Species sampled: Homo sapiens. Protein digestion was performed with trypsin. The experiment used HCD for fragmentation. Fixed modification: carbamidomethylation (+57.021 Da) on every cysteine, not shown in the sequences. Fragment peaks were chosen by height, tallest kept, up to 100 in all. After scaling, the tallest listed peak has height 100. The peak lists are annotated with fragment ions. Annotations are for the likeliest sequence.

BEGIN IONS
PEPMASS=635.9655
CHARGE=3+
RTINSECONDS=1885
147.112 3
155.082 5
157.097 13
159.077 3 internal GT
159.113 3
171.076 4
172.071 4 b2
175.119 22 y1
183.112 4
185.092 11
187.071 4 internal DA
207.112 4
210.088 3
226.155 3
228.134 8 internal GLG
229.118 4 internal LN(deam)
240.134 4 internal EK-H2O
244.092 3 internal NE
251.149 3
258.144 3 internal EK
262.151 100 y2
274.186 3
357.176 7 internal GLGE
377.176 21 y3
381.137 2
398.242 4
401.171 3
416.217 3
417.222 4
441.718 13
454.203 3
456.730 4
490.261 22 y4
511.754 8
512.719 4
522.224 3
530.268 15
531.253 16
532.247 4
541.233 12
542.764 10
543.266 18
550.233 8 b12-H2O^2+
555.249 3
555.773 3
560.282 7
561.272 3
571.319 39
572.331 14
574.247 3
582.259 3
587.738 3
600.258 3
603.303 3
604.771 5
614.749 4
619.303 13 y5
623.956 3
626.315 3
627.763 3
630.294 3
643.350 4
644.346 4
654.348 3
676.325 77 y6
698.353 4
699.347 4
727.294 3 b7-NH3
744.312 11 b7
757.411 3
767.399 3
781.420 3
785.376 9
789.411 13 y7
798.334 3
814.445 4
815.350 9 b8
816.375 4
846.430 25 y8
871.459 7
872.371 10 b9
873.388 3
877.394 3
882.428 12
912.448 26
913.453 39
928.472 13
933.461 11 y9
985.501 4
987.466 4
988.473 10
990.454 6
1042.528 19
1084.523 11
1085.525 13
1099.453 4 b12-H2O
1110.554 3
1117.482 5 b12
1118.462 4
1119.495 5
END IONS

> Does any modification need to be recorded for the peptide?
Yes. To be listed: deamidation on N17.

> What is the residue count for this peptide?
Length: 19 residues.

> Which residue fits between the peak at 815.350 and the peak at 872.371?
The match is glycine (G): gap 57.021, residue mass 57.021.

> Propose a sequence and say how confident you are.
  GNEKEDAAGTSGLGELN(deam)SR - firm, 99%

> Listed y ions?
y1, y2, y3, y4, y5, y6, y7, y8 and y9.